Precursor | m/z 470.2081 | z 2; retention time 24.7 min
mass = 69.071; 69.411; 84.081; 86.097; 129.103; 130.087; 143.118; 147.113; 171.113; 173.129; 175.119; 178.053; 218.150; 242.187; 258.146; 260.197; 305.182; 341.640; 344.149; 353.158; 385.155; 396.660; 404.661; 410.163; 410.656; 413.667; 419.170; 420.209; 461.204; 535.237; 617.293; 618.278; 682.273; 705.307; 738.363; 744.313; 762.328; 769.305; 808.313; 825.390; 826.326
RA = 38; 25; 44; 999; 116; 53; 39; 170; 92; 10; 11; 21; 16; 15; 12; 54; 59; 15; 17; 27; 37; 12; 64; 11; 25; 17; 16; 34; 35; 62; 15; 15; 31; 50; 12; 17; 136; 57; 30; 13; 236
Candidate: IGSM[Oxidation]DDSAK
Estimated confidence: almost certain, 99%
Alternatives: none
Molecular formula: C36H62N10O17S
Cleavages seen: 8 of 8
Taxon: Mus musculus
Fragment annotation: imm(K-NH3) (84.081); imm(L/I) (86.097); y1-H2O (129.103); y1-NH3 (130.087); a2 (143.118); y1 (147.113); b2 (171.113); y2 (218.150); b3 (258.146); y3 (305.182); y6++ (341.640); y7-CH4SO++ (353.158); y7++ (385.155); y8-H2O++ (404.661); y8++ (413.667); y4 (420.209); prec-H2O++ (461.204); y5 (535.237); y6-CH4SO (618.278); y6 (682.273); y7-CH4SO (705.307); y8-CH4SO (762.328); y7 (769.305); y8-H2O (808.313); y8 (826.326)

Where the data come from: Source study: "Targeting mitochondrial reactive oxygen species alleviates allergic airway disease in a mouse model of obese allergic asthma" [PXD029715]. Organisms in this study: Bos taurus and Mus musculus. The sample: material: lung tissue; extract: DCP-Bio1 pull-down of cysteine-sulfenylated proteins. The peptides result from digestion with trypsin. The experiment used Q Exactive Plus as its mass spectrometer.